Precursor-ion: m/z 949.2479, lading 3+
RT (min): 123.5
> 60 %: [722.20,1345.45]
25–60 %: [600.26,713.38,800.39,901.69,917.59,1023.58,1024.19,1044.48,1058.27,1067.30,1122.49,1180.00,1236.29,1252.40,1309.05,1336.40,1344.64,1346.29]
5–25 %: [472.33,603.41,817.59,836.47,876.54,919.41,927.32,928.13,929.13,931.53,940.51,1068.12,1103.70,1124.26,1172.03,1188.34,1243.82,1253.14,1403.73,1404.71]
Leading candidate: [TMT6plex]-IEQLSPFPFDLLLK[TMT6plex]E[Methyl]VQK[TMT6plex], 0.85
Formula: C127[13C]12H224N25[15N]3O34 | Backbone bonds with an ion: 10 of 17 | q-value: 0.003 | From protein: 2-oxoglutarate dehydrogenase complex component E1 (OGDH, Q02218) | Organism: Homo sapiens | Neutral mass: 2844.722 Da | Order not fixed by the main ion series: P6-F7, P8-D10, K14-E15, Q17-K18
Marked peaks:
* 603.41 = y3
* 1103.70 = y5
* 722.20 = y8^2
* 901.69 = y11^2
* 1023.58 = y13^2
* 1067.30 = y14^2
* 1252.40 = y17^2
* 472.33 = b2
* 600.26 = b3
* 713.38 = b4
* 800.39 = b5
* 1044.48 = b7
* 1403.73 = b10
* 1122.49 = b15^2
* 1172.03 = b16^2
* 1404.71 = b10 13C

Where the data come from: Organism of origin: Homo sapiens. Recorded for this sample: material: formalin-fixed paraffin-embedded tumour tissue; clinical group: soft tissue sarcoma; mixed: 10 sarcoma patient samples plus pooled reference; fraction: high-pH fraction 05. The enzyme used for digestion was trypsin. For these measurements the instrument was Orbitrap Fusion Lumos and fragmentation was done by CID. Fragments were measured at unit resolution, so match them within 0.5 m/z.